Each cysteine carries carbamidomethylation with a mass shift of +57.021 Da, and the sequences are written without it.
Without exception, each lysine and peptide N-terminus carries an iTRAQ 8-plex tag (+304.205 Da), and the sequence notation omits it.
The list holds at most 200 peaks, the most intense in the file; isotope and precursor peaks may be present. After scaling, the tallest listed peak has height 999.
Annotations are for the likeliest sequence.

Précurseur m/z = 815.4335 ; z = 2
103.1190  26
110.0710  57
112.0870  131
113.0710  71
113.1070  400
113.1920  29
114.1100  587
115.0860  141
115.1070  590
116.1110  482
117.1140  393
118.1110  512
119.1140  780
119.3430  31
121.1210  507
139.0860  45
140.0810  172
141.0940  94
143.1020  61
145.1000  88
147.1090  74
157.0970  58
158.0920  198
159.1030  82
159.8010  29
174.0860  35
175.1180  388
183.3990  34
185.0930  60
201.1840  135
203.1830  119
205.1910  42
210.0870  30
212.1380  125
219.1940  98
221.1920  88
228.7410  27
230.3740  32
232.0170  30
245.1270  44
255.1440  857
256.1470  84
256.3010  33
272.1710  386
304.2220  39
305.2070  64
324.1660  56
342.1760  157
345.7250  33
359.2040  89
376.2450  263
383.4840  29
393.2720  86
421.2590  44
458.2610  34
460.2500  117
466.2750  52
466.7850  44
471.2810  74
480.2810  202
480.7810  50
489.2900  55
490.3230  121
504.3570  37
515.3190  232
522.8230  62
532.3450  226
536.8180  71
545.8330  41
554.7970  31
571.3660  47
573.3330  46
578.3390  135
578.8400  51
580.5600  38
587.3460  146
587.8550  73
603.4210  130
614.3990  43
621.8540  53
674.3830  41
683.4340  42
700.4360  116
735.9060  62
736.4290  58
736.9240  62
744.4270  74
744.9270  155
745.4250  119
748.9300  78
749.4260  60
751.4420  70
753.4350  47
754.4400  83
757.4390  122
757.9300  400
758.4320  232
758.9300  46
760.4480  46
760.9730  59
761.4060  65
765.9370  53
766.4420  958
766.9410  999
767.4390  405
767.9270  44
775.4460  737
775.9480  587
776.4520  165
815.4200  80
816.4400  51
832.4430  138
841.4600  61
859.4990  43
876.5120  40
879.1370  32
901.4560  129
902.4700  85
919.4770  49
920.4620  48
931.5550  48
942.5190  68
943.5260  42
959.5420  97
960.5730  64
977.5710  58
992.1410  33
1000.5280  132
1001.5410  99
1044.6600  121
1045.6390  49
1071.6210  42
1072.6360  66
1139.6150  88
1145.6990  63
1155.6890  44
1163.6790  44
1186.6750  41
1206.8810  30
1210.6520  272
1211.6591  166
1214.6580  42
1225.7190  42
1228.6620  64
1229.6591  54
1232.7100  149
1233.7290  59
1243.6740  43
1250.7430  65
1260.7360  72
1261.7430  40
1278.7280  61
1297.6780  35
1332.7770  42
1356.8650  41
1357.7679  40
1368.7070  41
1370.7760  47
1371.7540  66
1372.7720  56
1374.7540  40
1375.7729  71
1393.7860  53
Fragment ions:
  175.1180 y1 +R
  272.1710 y2 +P
  359.2040 y3 +S
  460.2500 y4 +T
  573.3330 y5 +L
  674.3830 y6 +T
  761.4060 y7 +S
  832.4430 y8 +A
  376.2450 b1 +A
  532.3450 b2 +R
  158.0920 y1-NH3
  255.1440 y2-NH3
  342.1760 y3-NH3
  901.4560 y9-H3PO4
  1000.5280 y10-H3PO4
  515.3190 b2-NH3
  614.3990 b3-NH3
  700.4360 b4-H3PO4
  959.5420 b7-H3PO4
  480.2810 b7-H3PO4²⁺
  1072.6360 b8-H3PO4
  536.8180 b8-H3PO4²⁺
  587.3460 b9-H3PO4²⁺
  1260.7360 b10-H3PO4
  1357.7679 b11-H3PO4
  504.3570 a2
  603.4210 a3
  766.4420 prec-H3PO4²⁺
  157.0970 int SP-CO
  185.0930 int SP
  112.0870 imm(R-NH3)
  113.1070 tag reporter
  114.1100 tag reporter
  115.1070 tag reporter
  116.1110 tag reporter
  117.1140 tag reporter
  118.1110 tag reporter
  119.1140 tag reporter
  121.1210 tag reporter
  256.1470 y2-NH3 13C
  480.7810 b7-H3PO4²⁺ 13C
  766.9410 prec-H3PO4²⁺ 13C
  767.4390 prec-H3PO4²⁺ 13C2
  1261.7430 b10-H3PO4 13C
First choice: ARVS(ph)ASTLTSPR (0.95)
Mods: phosphorylation on S4; Calculated monoisotopic mass: 1628.8554 Da; Precursor error: -1.8 ppm; Share of listed intensity explained: 55%; Bonds covered: 10 of 11; Order not fixed by the main ion series: V3-S4

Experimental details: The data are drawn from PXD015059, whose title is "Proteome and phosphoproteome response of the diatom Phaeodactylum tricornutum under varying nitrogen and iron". The sample derives from Phaeodactylum tricornutum. Conditions of this sample: material: cells. Proteolysis: trypsin. Acquisition instrument: LTQ Orbitrap Velos.